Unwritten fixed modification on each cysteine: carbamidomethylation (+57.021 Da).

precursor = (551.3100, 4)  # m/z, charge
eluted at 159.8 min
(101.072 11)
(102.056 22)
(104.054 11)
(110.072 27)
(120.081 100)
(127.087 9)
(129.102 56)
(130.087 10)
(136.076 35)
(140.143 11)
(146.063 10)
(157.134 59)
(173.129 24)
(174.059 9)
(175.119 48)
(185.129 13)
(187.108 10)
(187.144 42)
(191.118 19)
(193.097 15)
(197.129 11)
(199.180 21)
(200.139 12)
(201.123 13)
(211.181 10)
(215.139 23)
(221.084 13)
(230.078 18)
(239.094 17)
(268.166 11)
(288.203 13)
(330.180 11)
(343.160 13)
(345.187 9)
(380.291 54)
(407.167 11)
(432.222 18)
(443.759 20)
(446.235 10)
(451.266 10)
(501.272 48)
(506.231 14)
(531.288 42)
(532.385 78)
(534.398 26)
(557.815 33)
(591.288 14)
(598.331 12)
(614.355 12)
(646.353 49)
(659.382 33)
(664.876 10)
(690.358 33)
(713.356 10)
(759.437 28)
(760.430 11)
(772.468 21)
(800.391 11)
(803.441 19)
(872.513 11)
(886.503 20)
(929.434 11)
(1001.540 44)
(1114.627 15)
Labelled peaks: 175.12 [y1 +R], 432.22 [y3 +QE], 531.29 [y4 +V], 659.38 [y5 +K], 772.47 [y6 +L], 886.50 [y7 +N], 443.76 [y7^2], 1001.54 [y8 +N(deam)], 501.27 [y8^2], 1114.63 [y9 +L], 557.82 [y9^2], 614.36 [y10^2 +L], 664.88 [y11^2 +T], 185.13 [b2 +AI], 591.29 [b6], 690.36 [b7 +V], 803.44 [b8 +L], 157.13 [a2], 268.17 [internal IGP], 343.16 [internal LN(deam)N], 407.17 [internal GPHD], 101.07 [immonium Q], 102.06 [immonium E], 110.07 [immonium H]
Putative IDs:
- AIGPHDVLATLLN(deam)NLKVQER, firm
Modified residues: deamidation on N13
Calculated monoisotopic mass: 2201.2168 Da
Mass error: -2.7 ppm
Organism: Homo sapiens
Precursor neutral mass: 2201.211 Da
Residues whose order the peaks leave open: A1-I2, G3-D6, Q18-E19

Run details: The sample originates from Homo sapiens. Sample details: material: peripheral blood mononuclear cells; treatment: inflammatory stimulation plus dexamethasone; extract: nuclear proteins; method: Q Exactive LC-MS/MS. The protease used was trypsin. Spectra were acquired by HCD fragmentation.